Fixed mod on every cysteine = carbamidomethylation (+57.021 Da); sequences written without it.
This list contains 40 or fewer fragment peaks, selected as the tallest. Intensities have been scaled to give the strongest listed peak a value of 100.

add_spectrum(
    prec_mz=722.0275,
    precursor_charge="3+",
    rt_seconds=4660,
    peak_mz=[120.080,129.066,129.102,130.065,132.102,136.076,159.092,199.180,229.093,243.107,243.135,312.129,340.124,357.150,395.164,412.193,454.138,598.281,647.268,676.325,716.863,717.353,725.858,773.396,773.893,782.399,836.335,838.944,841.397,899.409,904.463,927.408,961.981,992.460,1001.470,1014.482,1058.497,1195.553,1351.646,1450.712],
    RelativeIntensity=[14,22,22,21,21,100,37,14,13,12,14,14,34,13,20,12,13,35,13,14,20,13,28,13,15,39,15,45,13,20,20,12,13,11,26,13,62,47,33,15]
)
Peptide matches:
1. AGNNMLLVGVHGPRTPCEEI (0.99)
Calculated monoisotopic mass: 2163.0565 Da
Error: +1.9 ppm
Explained intensity: 61%
Bond coverage: 12 of 19
Taxon: Homo sapiens
Measured neutral mass: 2163.061 Da
Cleavage: one end was not made by the enzyme
Fragment annotation: 132.102 (y1); 647.268 (y5); 1001.470 (y8); 1058.497 (y9); 1195.553 (y10); 598.281 (y10++); 1351.646 (y12); 676.325 (y12++); 1450.712 (y13); 725.858 (y13++); 782.399 (y14++); 838.944 (y15++); 904.463 (y16++); 129.066 (b2); 243.107 (b3); 357.150 (b4); 243.135 (y2-H2O); 716.863 (y13-H2O++); 717.353 (y13-NH3++); 773.396 (y14-H2O++); 773.893 (y14-NH3++); 340.124 (b4-NH3); 229.093 (internal NN)

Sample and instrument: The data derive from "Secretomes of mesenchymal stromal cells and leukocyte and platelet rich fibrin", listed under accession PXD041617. Source species: Homo sapiens. Sample details: material: L-PRF conditioned medium; extract: conditioned medium, 3 kDa ultrafiltration. Enzyme used for proteolysis: trypsin. MS/MS on LTQ Orbitrap Elite, fragmentation by HCD.